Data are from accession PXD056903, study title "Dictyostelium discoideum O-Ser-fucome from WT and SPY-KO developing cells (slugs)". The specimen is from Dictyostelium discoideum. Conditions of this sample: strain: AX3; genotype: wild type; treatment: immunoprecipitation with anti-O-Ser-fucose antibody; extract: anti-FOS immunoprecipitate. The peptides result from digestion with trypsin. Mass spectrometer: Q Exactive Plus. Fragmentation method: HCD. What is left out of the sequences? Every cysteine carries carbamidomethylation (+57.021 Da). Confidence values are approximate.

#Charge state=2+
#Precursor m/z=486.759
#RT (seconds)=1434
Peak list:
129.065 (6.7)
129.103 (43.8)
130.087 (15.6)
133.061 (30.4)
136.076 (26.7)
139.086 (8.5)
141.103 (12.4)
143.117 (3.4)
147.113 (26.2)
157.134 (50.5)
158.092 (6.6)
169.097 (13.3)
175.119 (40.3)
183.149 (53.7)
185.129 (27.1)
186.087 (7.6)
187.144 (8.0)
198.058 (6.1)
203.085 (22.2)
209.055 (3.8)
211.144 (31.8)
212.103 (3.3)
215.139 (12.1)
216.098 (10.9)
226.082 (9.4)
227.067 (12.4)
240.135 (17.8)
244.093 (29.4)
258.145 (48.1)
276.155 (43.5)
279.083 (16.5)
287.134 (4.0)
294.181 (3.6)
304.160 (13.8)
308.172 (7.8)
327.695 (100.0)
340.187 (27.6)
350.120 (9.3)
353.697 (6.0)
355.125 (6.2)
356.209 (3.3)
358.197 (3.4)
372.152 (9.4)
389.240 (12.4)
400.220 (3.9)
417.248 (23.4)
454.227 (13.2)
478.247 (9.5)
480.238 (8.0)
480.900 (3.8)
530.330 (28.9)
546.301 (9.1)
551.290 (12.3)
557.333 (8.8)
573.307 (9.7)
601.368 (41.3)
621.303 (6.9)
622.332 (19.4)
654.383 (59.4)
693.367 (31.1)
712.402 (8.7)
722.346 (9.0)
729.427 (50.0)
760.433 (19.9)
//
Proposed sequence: DQQALLER
Certainty: 0.99
Competing matches: none
Modifications: none
Chemical formula: C40H69N13O15
Calculated monoisotopic mass: 971.5036 Da
Share of listed intensity explained: 25%
Bond coverage: 6 of 7
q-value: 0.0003
Precursor neutral mass: 971.503 Da
Residues whose order the peaks leave open: D1-Q2
What each peak is:
175.119,y1
304.160,y2
417.248,y3
530.330,y4
601.368,y5
729.427,y6
244.093,b2
372.152,b3
158.092,y1-17
287.134,y2-17
400.220,y3-17
712.402,y6-17
356.209,y6-18^2
226.082,b2-18
227.067,b2-17
355.125,b3-17
216.098,a2
478.247,precursor-17^2